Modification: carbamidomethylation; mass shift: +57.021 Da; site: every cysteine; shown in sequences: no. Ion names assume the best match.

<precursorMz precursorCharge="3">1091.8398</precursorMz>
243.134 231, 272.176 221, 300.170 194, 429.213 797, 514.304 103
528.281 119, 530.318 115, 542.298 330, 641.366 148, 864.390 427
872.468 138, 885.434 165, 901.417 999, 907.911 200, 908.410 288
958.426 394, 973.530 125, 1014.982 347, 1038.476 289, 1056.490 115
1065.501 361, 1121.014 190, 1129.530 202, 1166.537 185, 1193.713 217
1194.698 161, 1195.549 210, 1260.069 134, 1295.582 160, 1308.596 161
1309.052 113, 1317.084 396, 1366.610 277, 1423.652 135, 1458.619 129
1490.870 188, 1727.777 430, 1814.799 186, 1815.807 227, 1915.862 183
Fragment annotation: no ion series assigned
Ranked matches: unassigned
Precursor neutral mass: 3272.498 Da

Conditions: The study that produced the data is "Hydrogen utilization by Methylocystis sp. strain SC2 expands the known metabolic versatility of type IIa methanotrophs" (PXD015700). The sample analysed here came from Methylocystis hydrogenophila. Sample conditions: strain: SC2; material: cells. Protease for the digest: trypsin. Note that the instrument was Q Exactive.